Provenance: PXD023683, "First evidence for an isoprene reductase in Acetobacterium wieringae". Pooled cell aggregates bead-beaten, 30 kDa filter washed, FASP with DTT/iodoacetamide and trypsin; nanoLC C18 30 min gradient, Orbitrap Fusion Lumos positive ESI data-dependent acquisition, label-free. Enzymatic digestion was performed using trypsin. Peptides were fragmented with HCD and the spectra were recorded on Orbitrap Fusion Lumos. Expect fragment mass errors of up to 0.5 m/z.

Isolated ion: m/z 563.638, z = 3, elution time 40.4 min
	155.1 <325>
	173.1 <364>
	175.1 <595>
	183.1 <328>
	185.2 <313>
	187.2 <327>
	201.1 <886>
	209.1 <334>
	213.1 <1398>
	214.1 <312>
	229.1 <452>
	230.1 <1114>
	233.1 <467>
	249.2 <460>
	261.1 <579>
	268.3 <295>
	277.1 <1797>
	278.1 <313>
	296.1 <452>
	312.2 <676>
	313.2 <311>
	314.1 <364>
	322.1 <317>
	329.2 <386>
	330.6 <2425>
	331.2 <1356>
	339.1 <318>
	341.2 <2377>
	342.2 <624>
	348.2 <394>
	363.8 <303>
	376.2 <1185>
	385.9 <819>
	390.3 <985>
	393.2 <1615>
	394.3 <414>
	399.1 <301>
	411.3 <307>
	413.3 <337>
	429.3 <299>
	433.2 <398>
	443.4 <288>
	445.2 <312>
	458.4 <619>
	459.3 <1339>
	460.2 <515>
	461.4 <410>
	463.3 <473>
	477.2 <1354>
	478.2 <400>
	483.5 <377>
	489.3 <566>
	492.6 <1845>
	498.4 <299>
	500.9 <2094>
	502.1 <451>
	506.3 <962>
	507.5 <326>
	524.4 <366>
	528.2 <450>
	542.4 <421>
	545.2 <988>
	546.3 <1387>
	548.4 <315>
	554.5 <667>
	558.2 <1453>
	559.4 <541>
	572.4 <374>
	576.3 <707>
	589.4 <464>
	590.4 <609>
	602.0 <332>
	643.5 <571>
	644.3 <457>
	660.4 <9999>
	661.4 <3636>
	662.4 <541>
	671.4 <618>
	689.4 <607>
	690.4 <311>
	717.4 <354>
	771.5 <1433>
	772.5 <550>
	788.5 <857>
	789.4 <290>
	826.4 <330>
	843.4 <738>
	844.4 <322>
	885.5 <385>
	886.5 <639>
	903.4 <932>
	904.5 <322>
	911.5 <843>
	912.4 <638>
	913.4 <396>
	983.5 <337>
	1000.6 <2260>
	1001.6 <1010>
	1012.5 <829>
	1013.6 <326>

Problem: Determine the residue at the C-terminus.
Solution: Arginine, symbol R.

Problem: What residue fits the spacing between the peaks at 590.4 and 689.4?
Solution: The observed gap, 99.0, agrees with the residue mass of valine (V), 99.1.

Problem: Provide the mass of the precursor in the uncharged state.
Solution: Mass (neutral) 1687.892 Da, computed as (m/z − 1.00728) × 3.

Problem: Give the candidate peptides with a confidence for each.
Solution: ISIFEVPDQPGIAFR
Match probability: 99%

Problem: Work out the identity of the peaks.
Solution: 173.1 a2 | 175.1 y1 | 201.1 b2 | 322.1 y2 | 376.2 y3-NH3 | 393.2 y3 | 394.3 y3 M+1 | 500.9 y9++ | 506.3 y4 | 507.5 y4 M+1 | 546.3 y5-NH3 | 590.4 b5 | 660.4 y6 | 661.4 y6 M+1 | 671.4 b6-H2O | 689.4 b6 | 690.4 b6 M+1 | 771.5 y7-NH3 | 772.5 y7-NH3 M+1 | 788.5 y7 | 789.4 y7 M+1 | 903.4 y8 | 904.5 y8 M+1 | 1000.6 y9 | 1001.6 y9 M+1 | 1012.5 b9-NH3 | 1013.6 b9-NH3 M+1

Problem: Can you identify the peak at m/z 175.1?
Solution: The ion y1 gives the peak at m/z 175.1; it corresponds to the last residue (R), charge 1+.

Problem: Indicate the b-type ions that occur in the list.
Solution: b2, b5 and b6.

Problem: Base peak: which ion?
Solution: Ion y6 is the peak at m/z 660.4: the last 6 residues (PGIAFR), charge 1+.